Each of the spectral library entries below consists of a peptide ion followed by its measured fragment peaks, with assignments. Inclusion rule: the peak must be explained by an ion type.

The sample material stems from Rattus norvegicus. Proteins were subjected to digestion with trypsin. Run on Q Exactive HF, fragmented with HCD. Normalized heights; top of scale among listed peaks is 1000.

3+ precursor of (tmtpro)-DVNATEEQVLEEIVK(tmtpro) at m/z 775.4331
185.165=72 (internal VL-CO)
200.139=47 (internal QV-CO)
213.087=90 (internal TE-H2O)
213.160=63 (internal VL)
215.139=128 (internal LE-CO)
228.134=43 (internal QV)
231.097=137 (internal TE)
240.098=235 (internal EQ-H2O)
241.082=260 (internal EE-H2O)
243.134=186 (internal LE)
258.108=218 (internal EQ)
259.092=263 (internal EE)
305.214=141 (whole tag)
360.140=76 (internal TEE)
369.140=102 (internal EEQ-H2O)
372.176=101 (internal LEE)
387.151=62 (internal EEQ)
420.241=258 (b1)
451.320=1000 (y1)
519.310=213 (b2)
550.388=793 (y2)
633.353=425 (b3)
663.472=185 (y3)
676.395=68 (a4)
704.390=561 (b4)
787.427=198 (b5-H2O)
792.515=103 (y4)
805.437=400 (b5)
916.469=62 (b6-H2O)
921.557=77 (y5)
934.480=373 (b6)
1034.641=41 (y6)
1063.522=221 (b7)
1191.581=129 (b8)
Conf.: 99%

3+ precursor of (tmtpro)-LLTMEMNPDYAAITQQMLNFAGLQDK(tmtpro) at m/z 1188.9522
120.081=128 (F immonium)
136.076=433 (Y immonium)
212.103=145 (internal NP)
213.087=645 (internal PD)
228.134=100 (internal LN)
230.113=269 (internal TQ)
246.091=148 (internal MN)
257.124=99 (internal QQ)
260.106=102 (internal QM)
305.214=339 (whole tag)
358.171=214 (internal TQQ)
376.150=378 (internal PDY)
390.303=169 (a1)
418.298=677 (b1)
447.186=242 (internal PDYA)
451.319=1000 (y1)
489.212=102 (internal TQQM)
518.224=194 (internal PDYAA)
531.382=398 (b2)
566.346=476 (y2)
614.419=149 (b3-H2O)
632.430=374 (b3)
677.379=115 (y3-NH3)
694.404=307 (y3)
763.471=294 (b4)
807.487=186 (y4)
864.511=525 (y5)
892.512=976 (b5)
935.547=292 (y6)
1023.552=508 (b6)
1082.612=199 (y7)
1137.595=870 (b7)
1196.657=157 (y8)
1349.669=96 (b9)
Conf.: 99%